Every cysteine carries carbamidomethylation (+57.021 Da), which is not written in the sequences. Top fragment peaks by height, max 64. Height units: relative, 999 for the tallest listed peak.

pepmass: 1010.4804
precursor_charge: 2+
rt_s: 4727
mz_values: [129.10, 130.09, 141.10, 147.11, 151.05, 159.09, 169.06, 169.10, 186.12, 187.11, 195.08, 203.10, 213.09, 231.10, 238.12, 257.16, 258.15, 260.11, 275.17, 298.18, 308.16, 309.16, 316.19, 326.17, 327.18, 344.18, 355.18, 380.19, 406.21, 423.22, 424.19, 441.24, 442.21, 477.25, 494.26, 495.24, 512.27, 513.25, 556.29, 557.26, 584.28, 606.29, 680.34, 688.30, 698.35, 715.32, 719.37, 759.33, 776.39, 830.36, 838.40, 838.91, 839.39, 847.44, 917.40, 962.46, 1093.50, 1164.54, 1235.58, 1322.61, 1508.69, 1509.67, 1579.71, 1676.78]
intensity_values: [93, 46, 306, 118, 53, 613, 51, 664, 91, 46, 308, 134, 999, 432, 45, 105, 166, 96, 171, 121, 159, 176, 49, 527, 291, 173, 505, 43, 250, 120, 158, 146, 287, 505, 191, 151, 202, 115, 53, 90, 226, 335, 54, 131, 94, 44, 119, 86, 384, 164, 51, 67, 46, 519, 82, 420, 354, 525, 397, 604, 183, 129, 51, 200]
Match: [+42.0106]-TSLPAWSAAMDAGLEAMQK, 70%
Marked peaks: 129.10: y1-H2O | 130.09: y1-NH3 | 141.10: PA-CO internal | 147.11: y1 | 159.09: immonium W | 169.10: PA internal | 203.10: a2 | 213.09: b2-H2O | 231.10: b2 | 257.16: y2-H2O | 258.15: y2-NH3 | 260.11: MQ internal | 275.17: y2 | 298.18: SLP internal | 316.19: a3 | 326.17: b3-H2O | 344.18: b3 | 355.18: PAW internal | 406.21: y3 | 423.22: b4-H2O | 441.24: b4 | 442.21: PAWS internal | 477.25: y4 | 494.26: b5-H2O | 512.27: b5 | 513.25: PAWSA internal | 584.28: PAWSAA internal | 606.29: y5 | 680.34: b6-H2O | 698.35: b6 | 719.37: y6 | 776.39: y7 | 838.40: b8-H2O | 847.44: y8 | 962.46: y9 | 1093.50: y10 | 1164.54: y11 | 1235.58: y12 | 1322.61: y13 | 1508.69: y14 | 1579.71: y15 | 1676.78: y16

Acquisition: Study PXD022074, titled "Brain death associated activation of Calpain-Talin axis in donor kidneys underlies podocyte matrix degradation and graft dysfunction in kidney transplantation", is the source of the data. The sample was prepared from Homo sapiens. Conditions of this sample: run type: fraction series; material: kidney cortex biopsy, pooled; fraction: gel slice 12. Enzymatic digestion was performed using trypsin. MS instrument: Q Exactive HF.